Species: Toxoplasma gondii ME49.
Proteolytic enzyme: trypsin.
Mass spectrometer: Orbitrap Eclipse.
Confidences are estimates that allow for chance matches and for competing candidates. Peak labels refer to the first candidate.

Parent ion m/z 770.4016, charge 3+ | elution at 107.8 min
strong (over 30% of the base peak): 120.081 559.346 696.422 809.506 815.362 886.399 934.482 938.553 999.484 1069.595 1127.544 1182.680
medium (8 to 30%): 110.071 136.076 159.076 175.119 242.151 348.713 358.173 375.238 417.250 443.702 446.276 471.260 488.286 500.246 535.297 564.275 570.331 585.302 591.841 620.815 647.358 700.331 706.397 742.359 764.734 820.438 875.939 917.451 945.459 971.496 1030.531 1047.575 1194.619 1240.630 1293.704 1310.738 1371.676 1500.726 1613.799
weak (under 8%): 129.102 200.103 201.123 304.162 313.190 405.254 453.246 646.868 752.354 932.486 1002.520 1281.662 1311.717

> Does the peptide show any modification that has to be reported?
No, none.

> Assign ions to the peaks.
m/z 175.119: y1+ +R
m/z 375.238: y3+ +SI
m/z 446.276: y4+ +A
m/z 696.422: y6+ +HL
m/z 348.713: y6++
m/z 809.506: y7+ +L
m/z 405.254: y7++
m/z 938.553: y8+ +E
m/z 1069.595: y9+ +M
m/z 535.297: y9++
m/z 1182.680: y10+ +L
m/z 591.841: y10++
m/z 1310.738: y11+ +Q
m/z 585.302: b5+
m/z 700.331: b6+ +D
m/z 815.362: b7+ +D
m/z 886.399: b8+ +A
m/z 443.702: b8++
m/z 999.484: b9+ +L
m/z 500.246: b9++
m/z 1127.544: b10+ +Q
m/z 564.275: b10++
m/z 1240.630: b11+ +L
m/z 620.815: b11++
m/z 1371.676: b12+ +M
m/z 1500.726: b13+ +E
m/z 1613.799: b14+ +L
m/z 875.939: b15++ +H
m/z 932.486: b16++ +L
m/z 1293.704: y11-NH3+
m/z 646.868: y11-H2O++
m/z 647.358: y11-NH3++
m/z 764.734: precursor-NH3+++
m/z 242.151: int. LQ
m/z 313.190: int. ALQ
m/z 110.071: imm H

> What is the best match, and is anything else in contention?
RDEALDDALQLMELHLASIR
Confidence: secure, 99%
Could also be: none found

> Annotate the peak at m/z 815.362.
m/z 815.362 corresponds to b7+, i.e. the first 7 residues (RDEALDD), charge 1+.

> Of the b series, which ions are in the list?
b5, b6, b7, b8, b9, b10, b11, b12, b13, b14, b15 and b16.

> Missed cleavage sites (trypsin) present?
1 found, after R1.